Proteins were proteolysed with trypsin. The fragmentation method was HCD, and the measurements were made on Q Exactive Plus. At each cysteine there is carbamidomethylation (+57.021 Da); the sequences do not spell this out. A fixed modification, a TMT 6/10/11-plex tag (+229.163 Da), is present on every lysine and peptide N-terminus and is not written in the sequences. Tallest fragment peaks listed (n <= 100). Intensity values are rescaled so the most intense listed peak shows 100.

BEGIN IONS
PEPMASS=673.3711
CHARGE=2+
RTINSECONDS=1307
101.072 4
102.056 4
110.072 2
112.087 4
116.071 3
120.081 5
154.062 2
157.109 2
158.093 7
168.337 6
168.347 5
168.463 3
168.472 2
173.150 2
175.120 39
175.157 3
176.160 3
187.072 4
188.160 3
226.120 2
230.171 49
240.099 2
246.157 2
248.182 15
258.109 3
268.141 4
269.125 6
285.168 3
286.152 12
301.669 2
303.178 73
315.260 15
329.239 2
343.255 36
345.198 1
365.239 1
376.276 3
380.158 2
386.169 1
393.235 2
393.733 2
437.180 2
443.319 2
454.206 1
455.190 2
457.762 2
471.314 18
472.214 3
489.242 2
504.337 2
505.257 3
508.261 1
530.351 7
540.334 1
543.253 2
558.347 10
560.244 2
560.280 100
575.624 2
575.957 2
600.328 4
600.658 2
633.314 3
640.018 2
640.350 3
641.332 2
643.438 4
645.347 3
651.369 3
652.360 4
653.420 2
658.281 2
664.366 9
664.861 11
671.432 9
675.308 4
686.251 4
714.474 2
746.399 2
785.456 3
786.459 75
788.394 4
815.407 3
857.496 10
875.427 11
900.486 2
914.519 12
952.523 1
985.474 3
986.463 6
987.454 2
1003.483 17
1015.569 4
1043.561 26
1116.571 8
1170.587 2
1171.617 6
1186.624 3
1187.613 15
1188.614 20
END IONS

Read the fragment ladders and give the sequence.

The precursor sits at m/z 673.3711 with charge 2+, so the neutral mass is 1344.728 Da.

y ladder as read from the C-terminus, with water plus a proton (19.018) as the base:
y1 175.120: +156.102 = R
y2 303.178: +128.058 = Q
y(n) 489.242: +186.064 = a gap that may be W, or A + D, or E + G (this step gives no order)
y(n) 560.280: +71.038 = A
y(n) 675.308: +115.028 = D
y(n) 788.394: +113.086 = L/I
y(n) 875.427: +87.033 = S
y(n) 1003.483: +128.056 = Q
Final y -> MH+: 342.25 = L/I with the terminal +229.16

For the b series, read from the N-terminus and start from a proton (1.007):
b1 343.255: +342.248 = L/I with the terminal +229.16
b2 471.314: +128.059 = Q
b3 558.347: +87.033 = S
b4 671.432: +113.085 = L/I
b5 786.459: +115.027 = D
b6 857.496: +71.037 = A
b7 914.519: +57.023 = G
b8 1043.561: +129.042 = E
b9 1171.617: +128.056 = Q
Interval from the last b ion to the full peptide (MH+ less H2O): 156.11 = R

The match is the peptide LQSIDAGEQR. Its calculated mass is 1344.720 Da. Caveat: nothing in these steps tells L from I.

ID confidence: 99%
Annotation: 101.072 (immonium Q), 102.056 (immonium E), 112.087 (immonium R-NH3), 157.109 (y1-H2O), 158.093 (y1-NH3), 175.120 (y1), 187.072 (internal DA), 230.171 (whole tag), 240.099 (internal EQ-H2O), 258.109 (internal EQ), 285.168 (y2-H2O), 286.152 (y2-NH3), 303.178 (y2), 315.260 (a1), 343.255 (b1), 386.169 (internal AGEQ), 443.319 (a2), 471.314 (b2), 472.214 (y4-NH3), 489.242 (y4), 530.351 (a3), 540.334 (b3-H2O), 543.253 (y5-NH3), 558.347 (b3), 560.280 (y5), 643.438 (a4), 653.420 (b4-H2O), 658.281 (y6-NH3), 664.366 (parent-H2O++), 664.861 (parent-NH3++), 671.432 (b4), 675.308 (y6), 786.459 (b5), 788.394 (y7), 857.496 (b6), 875.427 (y8), 914.519 (b7), 985.474 (y9-H2O), 986.463 (y9-NH3), 1003.483 (y9), 1015.569 (a8), 1043.561 (b8), 1171.617 (b9)